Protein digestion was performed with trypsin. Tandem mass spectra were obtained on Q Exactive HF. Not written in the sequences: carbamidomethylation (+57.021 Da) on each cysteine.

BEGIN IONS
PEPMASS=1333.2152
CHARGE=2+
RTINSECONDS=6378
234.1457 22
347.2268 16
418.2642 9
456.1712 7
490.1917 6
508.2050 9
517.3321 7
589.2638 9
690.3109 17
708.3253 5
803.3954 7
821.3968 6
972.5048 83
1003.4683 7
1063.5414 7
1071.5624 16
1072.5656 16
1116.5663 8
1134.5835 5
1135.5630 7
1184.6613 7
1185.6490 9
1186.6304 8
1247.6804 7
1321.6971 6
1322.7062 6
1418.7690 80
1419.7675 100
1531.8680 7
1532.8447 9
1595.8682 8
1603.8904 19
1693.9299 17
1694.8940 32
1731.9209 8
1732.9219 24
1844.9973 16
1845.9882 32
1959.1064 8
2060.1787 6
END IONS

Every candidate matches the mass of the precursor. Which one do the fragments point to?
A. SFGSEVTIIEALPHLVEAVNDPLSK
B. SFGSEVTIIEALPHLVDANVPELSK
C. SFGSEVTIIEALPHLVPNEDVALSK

C
Tally of matched b and y ions: 16 for A, 16 for B and 18 for C.

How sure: 0.99
Explained peaks:
y2: 234.1457
y3: 347.2268
y4: 418.2642
PNED internal: 456.1712
b5-H2O: 490.1917
b5: 508.2050
y5: 517.3321
b6-H2O: 589.2638
b7-H2O: 690.3109
b7: 708.3253
b8-H2O: 803.3954
b8: 821.3968
y9: 972.5048
b10: 1063.5414
y10: 1071.5624
y10 isotope: 1072.5656
b11-H2O: 1116.5663
b11: 1134.5835
y11: 1184.6613
y12: 1321.6971
y12 isotope: 1322.7062
y13: 1418.7690
y13 isotope: 1419.7675
y14: 1531.8680
b16: 1693.9299
y16: 1731.9209
y17: 1844.9973
y17 isotope: 1845.9882